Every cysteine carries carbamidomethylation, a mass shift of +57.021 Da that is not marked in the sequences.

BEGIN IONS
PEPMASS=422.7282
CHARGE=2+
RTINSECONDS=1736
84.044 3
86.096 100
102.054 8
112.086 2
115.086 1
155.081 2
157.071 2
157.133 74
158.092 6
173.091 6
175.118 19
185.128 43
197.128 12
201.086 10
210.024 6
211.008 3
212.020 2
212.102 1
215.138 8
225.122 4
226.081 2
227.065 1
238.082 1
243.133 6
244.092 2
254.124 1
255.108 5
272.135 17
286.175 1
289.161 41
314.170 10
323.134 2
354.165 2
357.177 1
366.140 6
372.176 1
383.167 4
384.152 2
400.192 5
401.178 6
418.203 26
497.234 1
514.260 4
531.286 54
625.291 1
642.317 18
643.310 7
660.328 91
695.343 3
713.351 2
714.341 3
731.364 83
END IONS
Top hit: LAELENR
Confidence: 99%
Alternative assignments: none
Modifications: none; Molecular formula: C35H61N11O13; Calculated monoisotopic mass: 843.4450 Da; Intensity explained: 91%; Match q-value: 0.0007; Residues whose order the peaks leave open: none
Peaks accounted for: imm(L/I) 86.096, y5 660.328, y6 731.364, a2 157.133, y4 531.286, b2 185.128, y2 289.161, y3 418.203, y1 175.118, y5-18 642.317, y2-17 272.135, int AE 201.086, b3 314.170, int EL-28 215.138, imm(E) 102.054, y3-17 401.178, int AE-28 173.091, int EL 243.133, y1-17 158.092, y3-18 400.192, y4-17 514.260, int EL-18 225.122, y6-17 714.341, imm(E-18) 84.044, imm(R-17) 112.086, int EN-18 226.081, int EN 244.092, y6-18 713.351, int ELE-18 354.165, a3 286.175, y6-18^2 357.177, int ELE 372.176

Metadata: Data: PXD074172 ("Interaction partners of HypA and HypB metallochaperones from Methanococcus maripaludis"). Sample from Methanococcus maripaludis. Conditions of this sample: material: Strep-Tactin affinity-purified protein complexes. Proteolysis: trypsin. Acquired on Orbitrap Fusion Lumos.